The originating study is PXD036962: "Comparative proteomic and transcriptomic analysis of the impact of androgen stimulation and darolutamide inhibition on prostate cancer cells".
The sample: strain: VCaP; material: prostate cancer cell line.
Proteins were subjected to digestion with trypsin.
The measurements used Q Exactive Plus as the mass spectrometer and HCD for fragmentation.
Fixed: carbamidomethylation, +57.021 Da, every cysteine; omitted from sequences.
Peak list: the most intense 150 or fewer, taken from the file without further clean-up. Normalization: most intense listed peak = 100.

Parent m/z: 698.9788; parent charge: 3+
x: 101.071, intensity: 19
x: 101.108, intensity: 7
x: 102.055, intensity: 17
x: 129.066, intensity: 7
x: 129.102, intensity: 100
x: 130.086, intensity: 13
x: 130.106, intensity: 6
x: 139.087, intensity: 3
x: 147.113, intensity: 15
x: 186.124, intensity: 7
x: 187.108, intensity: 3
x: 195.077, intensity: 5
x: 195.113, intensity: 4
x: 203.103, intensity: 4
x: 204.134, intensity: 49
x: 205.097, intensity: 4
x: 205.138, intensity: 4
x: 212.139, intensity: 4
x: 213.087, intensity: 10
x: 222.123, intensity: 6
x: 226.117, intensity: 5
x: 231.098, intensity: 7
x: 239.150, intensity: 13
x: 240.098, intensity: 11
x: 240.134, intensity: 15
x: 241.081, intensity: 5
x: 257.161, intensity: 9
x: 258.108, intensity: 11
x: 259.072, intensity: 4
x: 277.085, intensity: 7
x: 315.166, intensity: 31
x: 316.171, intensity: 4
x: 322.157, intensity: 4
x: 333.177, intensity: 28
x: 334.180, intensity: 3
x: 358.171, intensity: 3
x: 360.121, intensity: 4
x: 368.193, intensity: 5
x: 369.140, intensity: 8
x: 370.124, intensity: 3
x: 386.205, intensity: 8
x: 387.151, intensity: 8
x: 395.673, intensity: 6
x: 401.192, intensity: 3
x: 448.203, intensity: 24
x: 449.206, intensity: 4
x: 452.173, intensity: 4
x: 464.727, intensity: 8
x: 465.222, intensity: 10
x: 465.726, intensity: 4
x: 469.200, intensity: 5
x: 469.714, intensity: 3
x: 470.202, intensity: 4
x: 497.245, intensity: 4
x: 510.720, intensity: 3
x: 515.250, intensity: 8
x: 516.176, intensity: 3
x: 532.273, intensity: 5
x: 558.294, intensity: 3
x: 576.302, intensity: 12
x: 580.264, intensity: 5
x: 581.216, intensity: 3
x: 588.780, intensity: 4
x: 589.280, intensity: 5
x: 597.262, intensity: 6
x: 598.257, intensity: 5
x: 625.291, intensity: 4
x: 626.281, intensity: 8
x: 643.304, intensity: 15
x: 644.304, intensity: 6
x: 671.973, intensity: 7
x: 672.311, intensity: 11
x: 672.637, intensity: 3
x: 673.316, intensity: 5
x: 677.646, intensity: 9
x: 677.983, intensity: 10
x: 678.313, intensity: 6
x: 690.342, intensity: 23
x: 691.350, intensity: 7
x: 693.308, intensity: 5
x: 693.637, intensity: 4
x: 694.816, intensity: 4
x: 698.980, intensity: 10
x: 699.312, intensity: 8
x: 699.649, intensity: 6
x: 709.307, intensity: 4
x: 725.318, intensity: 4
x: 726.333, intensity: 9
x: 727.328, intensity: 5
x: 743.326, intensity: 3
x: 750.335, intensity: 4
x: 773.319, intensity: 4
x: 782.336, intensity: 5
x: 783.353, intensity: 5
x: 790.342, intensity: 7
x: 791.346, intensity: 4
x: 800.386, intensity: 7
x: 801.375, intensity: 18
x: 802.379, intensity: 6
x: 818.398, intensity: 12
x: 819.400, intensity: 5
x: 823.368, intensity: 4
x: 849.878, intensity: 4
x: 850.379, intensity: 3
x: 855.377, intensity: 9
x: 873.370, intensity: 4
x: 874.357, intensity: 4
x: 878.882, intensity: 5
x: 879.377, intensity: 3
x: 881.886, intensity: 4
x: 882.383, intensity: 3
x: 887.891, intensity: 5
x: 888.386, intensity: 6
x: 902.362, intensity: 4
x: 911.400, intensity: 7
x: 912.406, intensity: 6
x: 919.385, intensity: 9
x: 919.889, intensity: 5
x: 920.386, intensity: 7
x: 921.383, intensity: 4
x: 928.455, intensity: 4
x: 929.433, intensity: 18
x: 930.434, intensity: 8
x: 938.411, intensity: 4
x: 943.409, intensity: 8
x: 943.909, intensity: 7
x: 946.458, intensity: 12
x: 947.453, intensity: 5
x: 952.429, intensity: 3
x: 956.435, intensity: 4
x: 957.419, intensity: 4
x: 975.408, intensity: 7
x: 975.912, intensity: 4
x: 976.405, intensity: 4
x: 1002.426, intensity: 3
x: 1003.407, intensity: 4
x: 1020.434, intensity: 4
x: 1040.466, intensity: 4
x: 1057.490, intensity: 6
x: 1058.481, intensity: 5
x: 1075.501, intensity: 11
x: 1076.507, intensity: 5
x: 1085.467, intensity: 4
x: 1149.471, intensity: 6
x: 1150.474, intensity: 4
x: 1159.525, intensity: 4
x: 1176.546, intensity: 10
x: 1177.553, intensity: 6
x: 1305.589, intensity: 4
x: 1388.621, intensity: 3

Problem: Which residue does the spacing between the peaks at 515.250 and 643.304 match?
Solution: The gap comes to 128.054. The residue that fits is glutamine (Q), residue mass 128.059.

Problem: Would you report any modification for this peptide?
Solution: Yes. What should be reported: oxidation on M6.

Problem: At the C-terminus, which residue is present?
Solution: It is lysine (K).

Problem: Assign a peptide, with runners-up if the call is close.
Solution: KQEEQM[+15.9949]ETEQQNKDEGK
Certainty: 0.99
Lower-ranked matches: none close

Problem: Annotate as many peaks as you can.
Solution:
101.07,immonium Q
101.11,a1
102.06,immonium E
129.10,y1-18
130.09,y1-17
130.11,y1-18 isotope
147.11,y1
186.12,y2-18
187.11,y2-17
203.10,int ET-28
204.13,y2
205.14,y2 isotope
213.09,int ET-18
231.10,int ET
239.15,b2-18
240.10,int QE-18
240.13,b2-17
257.16,b2
258.11,int QE
259.07,int M[+15.9949]E-18
277.09,int M[+15.9949]E
315.17,y3-18
316.17,y3-18 isotope
322.16,b5^2
333.18,y3
334.18,y3 isotope
358.17,int NKD
368.19,b3-18
369.14,int QEE-18
386.21,b3
387.15,int QEE
395.67,b6^2
401.19,y7-17^2
448.20,y4
449.21,y4 isotope
464.73,y8-18^2
465.22,y8-17^2
465.73,y8-17^2 isotope
510.72,b8^2
515.25,b4
558.29,y5-18
576.30,y5
580.26,y10-17^2
588.78,y10^2
589.28,y10^2 isotope
625.29,b5-18
626.28,b5-17
643.30,b5
644.30,b5 isotope
677.65,precursor-64^3
677.98,precursor-64^3 isotope
678.31,precursor-64^3 2nd isotope
690.34,y6
691.35,y6 isotope
693.31,precursor-17^3
693.64,precursor-17^3 isotope
698.98,precursor^3
699.31,precursor^3 isotope
699.65,precursor^3 2nd isotope
773.32,b6-17
782.34,y13-17^2
790.34,b6
791.35,b6 isotope
800.39,y7-18
801.38,y7-17
802.38,y7-17 isotope
818.40,y7
819.40,y7 isotope
823.37,y14-64^2
855.38,y14^2
873.37,b14-17^2
881.89,b14^2
882.38,b14^2 isotope
902.36,b7-17
919.39,b7
920.39,b7 isotope
921.38,b7 2nd isotope
928.46,y8-18
929.43,y8-17
930.43,y8-17 isotope
946.46,y8
947.45,y8 isotope
956.44,b8-64
975.41,y16-17^2
975.91,y16-17^2 isotope
976.41,y16-17^2 2nd isotope
1002.43,b8-18
1003.41,b8-17
1020.43,b8
1057.49,y9-18
1075.50,y9
1076.51,y9 isotope
1085.47,b9-64
1149.47,b9
1150.47,b9 isotope
1159.53,y10-17
1176.55,y10
1177.55,y10 isotope
1305.59,y11
1388.62,y12-64